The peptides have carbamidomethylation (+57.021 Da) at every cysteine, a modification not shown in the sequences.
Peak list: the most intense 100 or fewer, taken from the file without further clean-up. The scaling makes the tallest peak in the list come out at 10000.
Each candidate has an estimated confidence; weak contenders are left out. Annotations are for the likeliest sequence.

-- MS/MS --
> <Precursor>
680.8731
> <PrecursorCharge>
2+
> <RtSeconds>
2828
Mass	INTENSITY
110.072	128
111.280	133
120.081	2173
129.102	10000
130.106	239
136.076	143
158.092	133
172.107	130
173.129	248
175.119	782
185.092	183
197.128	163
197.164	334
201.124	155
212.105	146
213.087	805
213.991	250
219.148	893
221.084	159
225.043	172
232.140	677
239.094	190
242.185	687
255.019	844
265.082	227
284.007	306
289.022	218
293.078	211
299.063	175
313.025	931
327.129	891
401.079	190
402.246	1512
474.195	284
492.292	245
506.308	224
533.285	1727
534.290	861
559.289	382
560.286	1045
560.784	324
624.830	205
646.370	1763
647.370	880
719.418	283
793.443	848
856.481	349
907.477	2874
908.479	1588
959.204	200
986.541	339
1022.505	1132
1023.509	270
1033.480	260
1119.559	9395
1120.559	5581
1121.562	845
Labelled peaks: {"175.119": "y1+", "232.140": "y2+", "402.246": "y4+", "533.285": "y5+", "646.370": "y6+", "793.443": "y7+", "907.477": "y8+", "1022.505": "y9+", "1119.559": "y10+", "560.286": "y10++", "242.185": "b2+", "158.092": "y1-NH3+", "185.092": "int PD-CO", "213.087": "int PD", "327.129": "int PDN", "474.195": "int PDNF", "120.081": "imm F", "534.290": "y5+ isotope", "560.784": "y10++ isotope", "647.370": "y6+ isotope", "908.479": "y8+ isotope", "1023.509": "y9+ isotope", "1120.559": "y10+ isotope", "1121.562": "y10+ 2nd isotope"}
Interpretation: IKPDNFLMGIGR
Probability: 99%
Molecular formula: C61H101N17O16S
Calculated mass: 1359.7333 Da
Explained intensity: 66%
Source protein: Casein kinase I isoform alpha (CSNK1A1, P48729)
Protein positions: 137-148
Taxon: Homo sapiens
Neutral mass: 1359.732 Da

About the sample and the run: The specimen is from Homo sapiens. Fragmented using HCD.